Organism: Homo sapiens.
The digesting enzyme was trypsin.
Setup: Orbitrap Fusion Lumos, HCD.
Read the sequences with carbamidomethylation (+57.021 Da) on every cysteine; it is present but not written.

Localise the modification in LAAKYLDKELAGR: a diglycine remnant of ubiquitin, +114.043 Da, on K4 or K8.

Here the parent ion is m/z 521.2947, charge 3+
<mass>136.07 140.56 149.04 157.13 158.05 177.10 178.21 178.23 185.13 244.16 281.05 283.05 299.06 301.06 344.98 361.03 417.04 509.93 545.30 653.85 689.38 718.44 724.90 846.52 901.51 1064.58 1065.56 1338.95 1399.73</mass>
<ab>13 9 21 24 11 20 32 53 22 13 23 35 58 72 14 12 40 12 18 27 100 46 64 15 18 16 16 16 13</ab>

The modification sits at K4, so the peptide is LAAK[GG]YLDKELAGR. Judged by y8 at 901.51 and y9 at 1064.58, the fit is to K4 and not to K8.

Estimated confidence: 99%
Fragment assignments: 136.07 = Y immonium, 157.13 = a2, 185.13 = b2, 545.30 = y5, 653.85 = y10++, 689.38 = y11++, 724.90 = y12++, 901.51 = y8, 1064.58 = y9